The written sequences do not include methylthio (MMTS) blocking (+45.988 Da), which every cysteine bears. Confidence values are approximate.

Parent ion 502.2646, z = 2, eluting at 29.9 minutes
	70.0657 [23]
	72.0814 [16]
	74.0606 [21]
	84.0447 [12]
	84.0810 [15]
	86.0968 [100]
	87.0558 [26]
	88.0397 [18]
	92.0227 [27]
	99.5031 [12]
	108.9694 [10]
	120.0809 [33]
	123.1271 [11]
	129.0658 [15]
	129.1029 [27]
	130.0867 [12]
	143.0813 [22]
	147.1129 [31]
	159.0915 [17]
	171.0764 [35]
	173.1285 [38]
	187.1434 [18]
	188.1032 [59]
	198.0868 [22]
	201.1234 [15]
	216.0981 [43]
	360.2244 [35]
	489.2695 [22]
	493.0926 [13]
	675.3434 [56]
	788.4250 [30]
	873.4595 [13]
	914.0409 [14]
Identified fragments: y(1) +K (147.1129) | y(4) +GGV (360.2244) | y(5) +E (489.2695) | y(6) +W (675.3434) | y(7) +L (788.4250) | b(2) +NT (216.0981) | y(1)-H2O (129.1029) | y(1)-NH3 (130.0867) | b(2)-H2O (198.0868) | a(1) (87.0558) | a(2) (188.1032) | Imm-V (72.0814) | Imm-T (74.0606) | Imm-E-H2O (84.0447) | Imm-K-NH3 (84.0810) | Imm-L/I (86.0968) | Imm-W (159.0915)
Potential peptides:
  NTLWEGGVK | secure, 99%
PTMs: none
Monoisotopic mass: 1002.5134 Da
Error: +1.2 ppm
Bond coverage: 5 of 8
Protein match: Arylsulfatase B-like (LOC103517846, A0A1S3DG86)
Order taken from the database: N1-T2, G6-V8

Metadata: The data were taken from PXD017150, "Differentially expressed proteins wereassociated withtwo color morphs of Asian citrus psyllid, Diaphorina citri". organism=Diaphorina citri. The study compares protein profiles of blue and non-blue (gray and yellow) color morphs of the Asian citrus psyllid, which differ in flight capacity and in how efficiently they transmit the Huanglongbing-associated bacterium. It also asks how infection with that bacterium changes the abundance of immunity-related proteins in each morph. Protease for the digest: trypsin. These spectra were measured on Q Exactive.